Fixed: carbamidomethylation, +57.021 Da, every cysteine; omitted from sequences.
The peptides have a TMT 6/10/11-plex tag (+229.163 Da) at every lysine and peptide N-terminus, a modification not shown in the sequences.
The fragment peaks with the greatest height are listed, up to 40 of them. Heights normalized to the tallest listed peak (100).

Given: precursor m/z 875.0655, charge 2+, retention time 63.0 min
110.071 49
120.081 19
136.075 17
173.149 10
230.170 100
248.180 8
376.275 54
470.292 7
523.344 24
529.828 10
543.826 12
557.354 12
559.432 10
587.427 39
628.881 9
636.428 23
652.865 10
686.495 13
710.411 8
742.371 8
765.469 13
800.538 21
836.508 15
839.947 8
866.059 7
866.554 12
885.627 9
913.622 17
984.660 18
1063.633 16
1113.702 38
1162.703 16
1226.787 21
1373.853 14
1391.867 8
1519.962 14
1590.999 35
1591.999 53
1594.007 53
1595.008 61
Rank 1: KVNLAELFK - secure
Mods: only the fixed ones | Calculated mass: 1748.1169 Da | Precursor mass error: -0.2 ppm | Matched intensity: 58% | Bond coverage: 8 of 8 | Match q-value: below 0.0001 | Protein's organism: Mus musculus | Precursor neutral mass: 1748.116 Da | Residues the ladder does not order: none
Peaks accounted for: imm. F = 120.081; cleaved tag = 230.170; y1 = 376.275; y2 = 523.344; b6 2+ = 557.354; a1 = 559.432; b1 = 587.427; y3 = 636.428; b2 = 686.495; y4 = 765.469; b3 = 800.538; y5 = 836.508; precursor-H2O 2+ = 866.059; precursor-NH3 2+ = 866.554; a4 = 885.627; b4 = 913.622; b5 = 984.660; y7 = 1063.633; b6 = 1113.702; y8 = 1162.703; b7 = 1226.787; b8 = 1373.853

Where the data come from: Sampled organism(s): Mus musculus. Cleaved with trypsin. The instrument in this experiment was Orbitrap Exploris 240; ions were fragmented by HCD.